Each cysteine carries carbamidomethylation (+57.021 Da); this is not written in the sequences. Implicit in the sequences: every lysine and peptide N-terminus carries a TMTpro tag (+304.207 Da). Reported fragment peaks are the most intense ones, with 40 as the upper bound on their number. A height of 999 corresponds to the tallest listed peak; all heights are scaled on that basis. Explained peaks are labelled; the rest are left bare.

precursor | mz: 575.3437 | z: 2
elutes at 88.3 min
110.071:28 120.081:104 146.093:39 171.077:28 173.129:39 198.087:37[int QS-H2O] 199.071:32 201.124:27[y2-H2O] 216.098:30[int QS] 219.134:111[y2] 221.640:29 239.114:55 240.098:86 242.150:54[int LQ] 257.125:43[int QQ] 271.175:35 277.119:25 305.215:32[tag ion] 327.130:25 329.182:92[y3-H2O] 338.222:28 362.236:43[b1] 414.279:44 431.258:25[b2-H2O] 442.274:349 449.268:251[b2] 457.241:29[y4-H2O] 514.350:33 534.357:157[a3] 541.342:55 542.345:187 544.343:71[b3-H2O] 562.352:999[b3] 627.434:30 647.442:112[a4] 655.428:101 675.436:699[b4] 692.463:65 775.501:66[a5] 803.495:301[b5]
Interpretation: GSLLQQSL 99%
Precursor error: +0.2 ppm; Explained intensity: 69%; Bonds covered: 6 of 7; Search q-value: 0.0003; Measured neutral mass: 1148.673 Da; Order not shown by the fragments: S7-L8

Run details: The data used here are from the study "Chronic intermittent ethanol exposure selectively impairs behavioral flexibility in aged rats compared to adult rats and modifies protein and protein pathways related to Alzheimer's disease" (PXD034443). Source organism: Rattus norvegicus. Conditions of this sample: material: hippocampus; time: young adult (8 weeks old at start); tmt mix: ethanol gavage and water gavage rats; fraction: 5. The peptides result from digestion with trypsin. Data were collected on Q Exactive HF.